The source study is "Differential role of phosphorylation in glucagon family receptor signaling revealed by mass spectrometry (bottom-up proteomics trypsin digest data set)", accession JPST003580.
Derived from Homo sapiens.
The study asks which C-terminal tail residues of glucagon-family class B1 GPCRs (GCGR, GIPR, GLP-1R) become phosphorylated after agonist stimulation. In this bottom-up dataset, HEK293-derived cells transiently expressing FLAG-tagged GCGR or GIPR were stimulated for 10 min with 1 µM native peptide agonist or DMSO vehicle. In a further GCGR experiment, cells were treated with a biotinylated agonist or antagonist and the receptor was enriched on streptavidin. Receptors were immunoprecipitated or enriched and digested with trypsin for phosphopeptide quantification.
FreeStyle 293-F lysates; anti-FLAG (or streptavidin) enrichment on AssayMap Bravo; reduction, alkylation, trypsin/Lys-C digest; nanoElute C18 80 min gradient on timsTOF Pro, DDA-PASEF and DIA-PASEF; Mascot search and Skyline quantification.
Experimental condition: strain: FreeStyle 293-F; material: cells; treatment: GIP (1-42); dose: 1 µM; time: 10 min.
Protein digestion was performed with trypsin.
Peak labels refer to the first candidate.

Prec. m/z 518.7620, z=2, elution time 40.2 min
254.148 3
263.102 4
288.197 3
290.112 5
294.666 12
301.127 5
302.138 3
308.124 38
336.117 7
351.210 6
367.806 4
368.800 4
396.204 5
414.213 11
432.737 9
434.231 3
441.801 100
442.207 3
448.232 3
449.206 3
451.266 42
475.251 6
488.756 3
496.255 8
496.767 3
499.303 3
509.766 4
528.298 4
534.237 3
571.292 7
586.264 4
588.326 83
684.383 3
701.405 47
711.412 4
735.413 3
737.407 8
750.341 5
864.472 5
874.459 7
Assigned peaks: {"288.197": "y2 +IR", "451.266": "y3 +Y", "588.326": "y4 +H", "294.666": "y4 2+", "701.405": "y5 +L", "351.210": "y5 2+", "864.472": "y6 +Y", "432.737": "y6 2+", "336.117": "b2 +[Carbamidomethyl]-DY", "449.206": "b3 +L", "586.264": "b4 +H", "571.292": "y4-NH3", "684.383": "y5-NH3", "308.124": "a2", "509.766": "p-H2O 2+", "301.127": "internal HY", "414.213": "internal YLH"}
Hits:
#1 [Carbamidomethyl]-DYLHYIR, probability 0.60
#2 D[Carbamidomethyl]YLHYIR, probability 0.30
Positional isomers that this scan does not fully resolve.
Organism: Homo sapiens